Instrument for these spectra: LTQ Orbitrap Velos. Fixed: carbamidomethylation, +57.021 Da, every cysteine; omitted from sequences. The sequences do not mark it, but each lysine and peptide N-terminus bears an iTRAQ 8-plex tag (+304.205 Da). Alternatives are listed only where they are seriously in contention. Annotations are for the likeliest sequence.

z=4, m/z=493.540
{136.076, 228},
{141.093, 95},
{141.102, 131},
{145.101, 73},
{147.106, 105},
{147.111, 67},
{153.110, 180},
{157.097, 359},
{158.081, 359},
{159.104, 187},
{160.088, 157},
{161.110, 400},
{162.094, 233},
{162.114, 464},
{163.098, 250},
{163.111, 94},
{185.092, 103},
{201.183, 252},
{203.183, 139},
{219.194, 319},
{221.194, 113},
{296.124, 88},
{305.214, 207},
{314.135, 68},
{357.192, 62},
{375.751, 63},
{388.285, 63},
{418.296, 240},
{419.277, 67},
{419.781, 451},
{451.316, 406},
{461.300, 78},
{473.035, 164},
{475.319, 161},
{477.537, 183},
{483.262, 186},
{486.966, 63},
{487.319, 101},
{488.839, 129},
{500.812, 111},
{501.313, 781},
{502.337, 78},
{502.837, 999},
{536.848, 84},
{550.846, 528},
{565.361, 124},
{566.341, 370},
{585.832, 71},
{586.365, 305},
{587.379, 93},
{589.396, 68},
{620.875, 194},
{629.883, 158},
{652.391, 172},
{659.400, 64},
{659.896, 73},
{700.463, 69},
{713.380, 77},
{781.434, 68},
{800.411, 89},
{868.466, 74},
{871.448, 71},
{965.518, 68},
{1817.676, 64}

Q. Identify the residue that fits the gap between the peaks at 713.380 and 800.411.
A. The step is 87.031; serine (S) has residue mass 87.032 and matches it.

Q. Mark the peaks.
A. 451.316 (y1 +K) | 566.341 (y2 +D) | 713.380 (y3 +M(ox)) | 357.192 (y3++) | 800.411 (y4 +S) | 871.448 (y5 +A) | 419.781 (b2++ +TK) | 501.313 (b3++ +Y) | 550.846 (b4++ +V) | 586.365 (b5++ +A) | 629.883 (b6++ +S) | 620.875 (b6-H2O++) | 477.537 (p-CH4SO++++) | 136.076 (imm(Y)) | 305.214 (whole tag)

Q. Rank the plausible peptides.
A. TKYVASM(ox)DK (prob. 99%)